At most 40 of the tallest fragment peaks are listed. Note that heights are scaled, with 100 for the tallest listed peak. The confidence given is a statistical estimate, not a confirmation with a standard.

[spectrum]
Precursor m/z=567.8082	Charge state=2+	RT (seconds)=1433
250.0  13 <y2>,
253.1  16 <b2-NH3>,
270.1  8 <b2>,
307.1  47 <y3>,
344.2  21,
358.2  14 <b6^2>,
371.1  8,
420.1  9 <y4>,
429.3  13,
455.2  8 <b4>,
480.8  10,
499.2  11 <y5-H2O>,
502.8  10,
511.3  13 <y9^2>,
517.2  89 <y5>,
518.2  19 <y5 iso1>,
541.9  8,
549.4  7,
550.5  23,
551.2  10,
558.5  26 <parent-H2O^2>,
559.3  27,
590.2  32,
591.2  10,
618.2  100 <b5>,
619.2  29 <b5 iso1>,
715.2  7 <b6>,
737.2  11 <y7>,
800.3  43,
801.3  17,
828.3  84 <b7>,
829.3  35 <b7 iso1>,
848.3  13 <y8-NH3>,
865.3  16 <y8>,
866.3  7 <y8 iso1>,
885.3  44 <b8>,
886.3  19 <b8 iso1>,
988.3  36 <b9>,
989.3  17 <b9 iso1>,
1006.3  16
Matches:
#1 IRQGYPIGCK [0.99]
Elemental formula: C50H83N15O13S; Calculated mass: 1133.6015 Da; Residues whose order the peaks leave open: none

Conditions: The proteins had been digested by trypsin. Peptides were fragmented with CID and the spectra were recorded on LTQ Orbitrap Velos. Low-resolution MS/MS; allow 0.5 m/z on fragment masses.